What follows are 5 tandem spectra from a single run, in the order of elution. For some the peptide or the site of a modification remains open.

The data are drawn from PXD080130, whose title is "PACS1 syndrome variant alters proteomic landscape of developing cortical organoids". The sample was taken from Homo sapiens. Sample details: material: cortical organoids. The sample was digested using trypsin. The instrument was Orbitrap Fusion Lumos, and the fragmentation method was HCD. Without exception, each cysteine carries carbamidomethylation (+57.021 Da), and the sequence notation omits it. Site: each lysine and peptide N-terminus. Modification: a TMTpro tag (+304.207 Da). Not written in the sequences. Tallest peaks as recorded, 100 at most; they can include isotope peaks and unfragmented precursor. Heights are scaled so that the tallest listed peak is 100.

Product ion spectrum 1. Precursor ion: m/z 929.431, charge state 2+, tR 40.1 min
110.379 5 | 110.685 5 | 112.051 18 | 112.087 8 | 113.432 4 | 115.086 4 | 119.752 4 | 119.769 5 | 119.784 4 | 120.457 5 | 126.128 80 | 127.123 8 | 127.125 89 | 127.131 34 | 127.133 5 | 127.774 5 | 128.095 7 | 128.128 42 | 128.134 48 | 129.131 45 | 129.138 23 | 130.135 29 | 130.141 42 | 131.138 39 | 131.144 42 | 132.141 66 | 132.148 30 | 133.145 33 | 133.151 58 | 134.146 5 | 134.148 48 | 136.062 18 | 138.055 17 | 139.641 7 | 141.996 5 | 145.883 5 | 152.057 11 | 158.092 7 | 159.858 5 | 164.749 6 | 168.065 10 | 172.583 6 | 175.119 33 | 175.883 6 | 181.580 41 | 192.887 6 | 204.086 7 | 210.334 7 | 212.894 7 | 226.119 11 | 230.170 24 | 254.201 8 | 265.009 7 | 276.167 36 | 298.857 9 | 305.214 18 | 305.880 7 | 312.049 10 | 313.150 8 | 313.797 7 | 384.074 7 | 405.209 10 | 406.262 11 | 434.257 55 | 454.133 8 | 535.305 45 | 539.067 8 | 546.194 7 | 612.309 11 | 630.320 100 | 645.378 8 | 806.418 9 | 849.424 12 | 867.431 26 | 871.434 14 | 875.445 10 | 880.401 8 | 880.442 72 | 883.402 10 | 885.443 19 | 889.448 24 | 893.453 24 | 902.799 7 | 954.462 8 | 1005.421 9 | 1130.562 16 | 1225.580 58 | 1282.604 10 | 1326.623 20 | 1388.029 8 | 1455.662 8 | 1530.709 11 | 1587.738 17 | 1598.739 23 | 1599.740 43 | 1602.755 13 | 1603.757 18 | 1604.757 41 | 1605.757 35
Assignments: 175.12 (y1+); 276.17 (y2+); 405.21 (y3+); 630.32 (y5+); 434.26 (b1+); 535.31 (b2+); 806.42 (b5+); 893.45 (b6+); 158.09 (y1-NH3+); 612.31 (y5-H2O+); 867.43 (y8-H3PO4+); 954.46 (y9-H3PO4+); 1225.58 (y12-H3PO4+); 1326.62 (y13-H3PO4+); 875.45 (b6-H2O+); 1130.56 (b9-H3PO4+); 406.26 (a1+); 880.44 (precursor-H3PO4++); 226.12 (PQ internal); 112.09 (Imm-R-NH3); 305.21 (intact tag); 126.13 (reporter ion); 127.12 (reporter ion); 127.13 (reporter ion); 127.13 (reporter ion); 127.13 (reporter ion); 128.13 (reporter ion); 128.13 (reporter ion); 129.13 (reporter ion); 129.14 (reporter ion); 130.14 (reporter ion); 130.14 (reporter ion); 131.14 (reporter ion); 131.14 (reporter ion); 132.14 (reporter ion); 132.15 (reporter ion); 133.15 (reporter ion); 133.15 (reporter ion); 134.15 (reporter ion); 134.15 (reporter ion)
Top candidate: ETPSSSPAS(ph)PQETR
ID confidence: good
Other contenders: ETPSSS(ph)PASPQETR [speculative]
The peaks do not settle the modification site.
Bond coverage: 8 of 13; Measured neutral mass: 1856.847 Da

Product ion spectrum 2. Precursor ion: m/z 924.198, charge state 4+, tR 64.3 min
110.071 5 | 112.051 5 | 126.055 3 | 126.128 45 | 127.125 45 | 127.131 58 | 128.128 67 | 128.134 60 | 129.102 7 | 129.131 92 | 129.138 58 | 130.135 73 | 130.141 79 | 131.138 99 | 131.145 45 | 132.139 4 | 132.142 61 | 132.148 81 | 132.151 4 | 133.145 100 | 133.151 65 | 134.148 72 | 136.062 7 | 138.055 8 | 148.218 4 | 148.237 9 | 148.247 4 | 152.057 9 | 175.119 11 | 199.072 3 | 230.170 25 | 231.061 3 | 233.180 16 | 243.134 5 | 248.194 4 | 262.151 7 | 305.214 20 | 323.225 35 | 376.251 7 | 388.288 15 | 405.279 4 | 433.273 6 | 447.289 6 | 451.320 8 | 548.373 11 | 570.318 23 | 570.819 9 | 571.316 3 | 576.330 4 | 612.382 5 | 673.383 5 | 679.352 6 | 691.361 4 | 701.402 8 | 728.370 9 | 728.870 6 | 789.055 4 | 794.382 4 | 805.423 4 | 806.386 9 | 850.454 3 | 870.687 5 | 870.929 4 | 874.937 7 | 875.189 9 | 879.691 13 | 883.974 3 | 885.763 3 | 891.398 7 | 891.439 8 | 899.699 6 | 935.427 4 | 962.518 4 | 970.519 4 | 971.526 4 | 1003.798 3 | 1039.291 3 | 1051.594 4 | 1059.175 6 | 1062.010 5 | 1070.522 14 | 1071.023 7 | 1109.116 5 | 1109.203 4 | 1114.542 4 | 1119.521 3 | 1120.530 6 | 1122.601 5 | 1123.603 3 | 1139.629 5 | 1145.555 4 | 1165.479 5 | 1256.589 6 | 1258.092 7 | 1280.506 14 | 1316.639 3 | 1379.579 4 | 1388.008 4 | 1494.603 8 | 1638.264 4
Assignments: 175.12 (y1+); 376.25 (b1+); 447.29 (b2+); 576.33 (b3+); 899.70 (precursor-H3PO4++++); 110.07 (Imm-H); 305.21 (intact tag); 126.13 (reporter ion); 127.13 (reporter ion); 127.13 (reporter ion); 128.13 (reporter ion); 128.13 (reporter ion); 129.13 (reporter ion); 129.14 (reporter ion); 130.14 (reporter ion); 130.14 (reporter ion); 131.14 (reporter ion); 131.15 (reporter ion); 132.14 (reporter ion); 132.14 (reporter ion); 132.15 (reporter ion); 132.15 (reporter ion); 133.15 (reporter ion); 133.15 (reporter ion); 134.15 (reporter ion)
Top candidate: AAEAY(ph)HLAAGAGAYVGYWVAMLTLY(ph)WVGVR
ID confidence: speculative
Other contenders: AAEAY(ph)HLAAGAGAY(ph)VGYWVAMLTLYWVGVR [speculative]; AAEAY(ph)HLAAGAGAYVGY(ph)WVAMLTLYWVGVR [speculative]
The peaks do not settle the modification site.
Measured neutral mass: 3692.763 Da

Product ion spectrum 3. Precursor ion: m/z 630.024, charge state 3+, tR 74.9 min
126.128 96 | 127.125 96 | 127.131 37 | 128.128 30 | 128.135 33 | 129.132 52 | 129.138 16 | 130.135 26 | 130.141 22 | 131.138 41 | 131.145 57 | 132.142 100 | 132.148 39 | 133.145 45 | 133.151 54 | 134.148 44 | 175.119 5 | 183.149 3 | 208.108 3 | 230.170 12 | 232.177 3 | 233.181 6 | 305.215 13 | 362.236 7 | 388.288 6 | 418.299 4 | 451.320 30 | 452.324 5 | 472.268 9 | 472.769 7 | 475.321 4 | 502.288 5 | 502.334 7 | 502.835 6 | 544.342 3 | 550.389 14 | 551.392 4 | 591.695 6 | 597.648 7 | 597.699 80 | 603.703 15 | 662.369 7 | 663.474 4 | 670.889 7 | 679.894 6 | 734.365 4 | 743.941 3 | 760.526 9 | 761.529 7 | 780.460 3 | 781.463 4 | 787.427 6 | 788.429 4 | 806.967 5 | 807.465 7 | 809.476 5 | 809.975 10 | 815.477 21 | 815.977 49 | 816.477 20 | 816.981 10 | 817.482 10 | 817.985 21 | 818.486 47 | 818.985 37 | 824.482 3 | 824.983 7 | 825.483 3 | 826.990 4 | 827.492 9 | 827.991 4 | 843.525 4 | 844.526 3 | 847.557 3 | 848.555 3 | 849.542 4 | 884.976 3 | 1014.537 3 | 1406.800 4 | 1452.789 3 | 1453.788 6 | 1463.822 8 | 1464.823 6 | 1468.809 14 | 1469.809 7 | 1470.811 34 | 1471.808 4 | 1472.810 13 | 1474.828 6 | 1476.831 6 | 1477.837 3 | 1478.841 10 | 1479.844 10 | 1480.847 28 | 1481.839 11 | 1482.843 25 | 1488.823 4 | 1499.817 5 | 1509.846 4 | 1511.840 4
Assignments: 451.32 (y1+); 550.39 (y2+); 663.47 (y3+); 760.53 (y4+); 847.56 (y5+); 502.33 (y6++); 362.24 (b1+); 475.32 (b2+); 544.34 (b3-H3PO4+); 787.43 (b5-H3PO4+); 472.27 (b6-H3PO4++); 305.22 (intact tag); 126.13 (reporter ion); 127.13 (reporter ion); 127.13 (reporter ion); 128.13 (reporter ion); 128.14 (reporter ion); 129.13 (reporter ion); 129.14 (reporter ion); 130.14 (reporter ion); 130.14 (reporter ion); 131.14 (reporter ion); 131.15 (reporter ion); 132.14 (reporter ion); 132.15 (reporter ion); 133.15 (reporter ion); 133.15 (reporter ion); 134.15 (reporter ion); 452.32 (y1+ isotope); 472.77 (b6-H3PO4++ isotope); 502.84 (y6++ isotope); 551.39 (y2+ isotope); 761.53 (y4+ isotope); 788.43 (b5-H3PO4+ isotope); 848.56 (y5+ isotope)
Top candidate: GIS(ph)QDRSPLVK
ID confidence: good
Bond coverage: 8 of 10; Measured neutral mass: 1887.050 Da

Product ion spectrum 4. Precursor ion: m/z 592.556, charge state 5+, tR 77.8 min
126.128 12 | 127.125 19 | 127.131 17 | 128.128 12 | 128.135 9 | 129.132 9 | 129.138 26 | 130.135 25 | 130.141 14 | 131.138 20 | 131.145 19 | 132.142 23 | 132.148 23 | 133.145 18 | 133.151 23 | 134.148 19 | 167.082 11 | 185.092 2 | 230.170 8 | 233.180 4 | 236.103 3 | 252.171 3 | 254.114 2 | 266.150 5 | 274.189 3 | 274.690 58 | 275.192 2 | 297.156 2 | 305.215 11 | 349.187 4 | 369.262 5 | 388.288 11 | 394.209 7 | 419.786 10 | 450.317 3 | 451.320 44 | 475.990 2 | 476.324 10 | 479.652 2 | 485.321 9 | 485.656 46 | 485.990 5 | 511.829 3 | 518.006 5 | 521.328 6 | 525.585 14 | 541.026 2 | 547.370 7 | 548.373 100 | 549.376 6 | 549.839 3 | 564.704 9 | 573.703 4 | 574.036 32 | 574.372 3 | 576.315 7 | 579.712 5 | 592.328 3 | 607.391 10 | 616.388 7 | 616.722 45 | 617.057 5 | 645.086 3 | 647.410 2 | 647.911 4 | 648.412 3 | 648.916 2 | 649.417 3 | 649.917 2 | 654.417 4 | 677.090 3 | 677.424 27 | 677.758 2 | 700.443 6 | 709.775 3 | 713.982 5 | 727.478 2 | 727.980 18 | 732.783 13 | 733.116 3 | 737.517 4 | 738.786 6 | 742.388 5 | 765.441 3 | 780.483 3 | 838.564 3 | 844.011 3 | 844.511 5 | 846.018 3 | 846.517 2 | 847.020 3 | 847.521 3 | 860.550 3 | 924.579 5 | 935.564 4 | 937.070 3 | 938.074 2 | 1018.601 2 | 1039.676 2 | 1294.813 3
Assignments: 451.32 (y1+); 548.37 (y2+); 274.69 (y2++); 737.52 (b1+); 369.26 (b1++); 838.56 (b2+); 419.79 (b2++); 511.83 (b4++); 727.98 (b5++); 485.66 (b5+++); 518.01 (b6+++); 860.55 (b8++); 574.04 (b8+++); 924.58 (b9++); 616.72 (b9+++); 654.42 (b10+++); 167.08 (PS-H2O internal); 185.09 (PS internal); 266.15 (PPA internal); 297.16 (PAQ internal); 394.21 (PPAQ internal); 305.22 (intact tag); 126.13 (reporter ion); 127.13 (reporter ion); 127.13 (reporter ion); 128.13 (reporter ion); 128.14 (reporter ion); 129.13 (reporter ion); 129.14 (reporter ion); 130.14 (reporter ion); 130.14 (reporter ion); 131.14 (reporter ion); 131.15 (reporter ion); 132.14 (reporter ion); 132.15 (reporter ion); 133.15 (reporter ion); 133.15 (reporter ion); 134.15 (reporter ion); 275.19 (y2++ isotope); 485.99 (b5+++ isotope); 549.38 (y2+ isotope); 574.37 (b8+++ isotope); 617.06 (b9+++ isotope)
Top candidate: KTPSKPPAQLS(ph)PSVPK
ID confidence: good
Other contenders: KTPSKPPAQLSPS(ph)VPK [speculative]
The peaks do not settle the modification site.
Bond coverage: 10 of 15; Measured neutral mass: 2957.744 Da

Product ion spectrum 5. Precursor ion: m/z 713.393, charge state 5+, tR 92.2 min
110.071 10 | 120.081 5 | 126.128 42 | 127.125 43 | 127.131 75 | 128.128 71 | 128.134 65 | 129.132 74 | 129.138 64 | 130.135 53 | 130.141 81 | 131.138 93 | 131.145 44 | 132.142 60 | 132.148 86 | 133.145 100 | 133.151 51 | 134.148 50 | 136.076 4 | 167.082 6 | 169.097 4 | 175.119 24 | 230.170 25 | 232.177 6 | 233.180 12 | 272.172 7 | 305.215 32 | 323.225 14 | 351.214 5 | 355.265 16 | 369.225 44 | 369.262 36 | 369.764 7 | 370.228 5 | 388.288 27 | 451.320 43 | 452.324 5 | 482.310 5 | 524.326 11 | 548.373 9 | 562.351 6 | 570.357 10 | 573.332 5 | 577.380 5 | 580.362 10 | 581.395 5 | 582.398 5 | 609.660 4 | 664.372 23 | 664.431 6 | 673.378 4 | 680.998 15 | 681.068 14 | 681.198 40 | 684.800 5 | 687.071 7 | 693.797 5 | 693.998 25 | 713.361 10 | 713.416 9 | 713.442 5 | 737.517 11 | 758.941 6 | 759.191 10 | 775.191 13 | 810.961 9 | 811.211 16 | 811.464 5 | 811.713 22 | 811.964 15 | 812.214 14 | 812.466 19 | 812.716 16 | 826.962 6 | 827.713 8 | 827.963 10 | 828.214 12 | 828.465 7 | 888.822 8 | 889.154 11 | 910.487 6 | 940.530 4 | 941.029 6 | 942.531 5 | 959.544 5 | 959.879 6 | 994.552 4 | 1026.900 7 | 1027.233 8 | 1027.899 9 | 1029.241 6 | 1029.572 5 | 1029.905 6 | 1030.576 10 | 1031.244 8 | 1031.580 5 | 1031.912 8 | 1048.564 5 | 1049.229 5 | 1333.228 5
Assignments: 175.12 (y1+); 272.17 (y2+); 369.23 (y3+); 737.52 (b1+); 369.26 (b1++); 482.31 (b3++); 351.21 (y3-H2O+); 573.33 (y8-H3PO4++); 693.80 (precursor-H3PO4^5); 120.08 (Imm-F); 305.22 (intact tag); 126.13 (reporter ion); 127.13 (reporter ion); 127.13 (reporter ion); 128.13 (reporter ion); 128.13 (reporter ion); 129.13 (reporter ion); 129.14 (reporter ion); 130.14 (reporter ion); 130.14 (reporter ion); 131.14 (reporter ion); 131.15 (reporter ion); 132.14 (reporter ion); 132.15 (reporter ion); 133.15 (reporter ion); 133.15 (reporter ion); 134.15 (reporter ion); 369.76 (b1++ isotope); 370.23 (y3+ isotope)
Top candidate: KPEM(ox)FETAIKESTSSKS(ph)PPR
ID confidence: tentative
Other contenders: KPEM(ox)FETAIKESTS(ph)SKSPPR [speculative]; KPEM(ox)FETAIKEST(ph)SSKSPPR [speculative]; KPEM(ox)FETAIKESTSS(ph)KSPPR [speculative]
The peaks do not settle the modification site.
Measured neutral mass: 3561.929 Da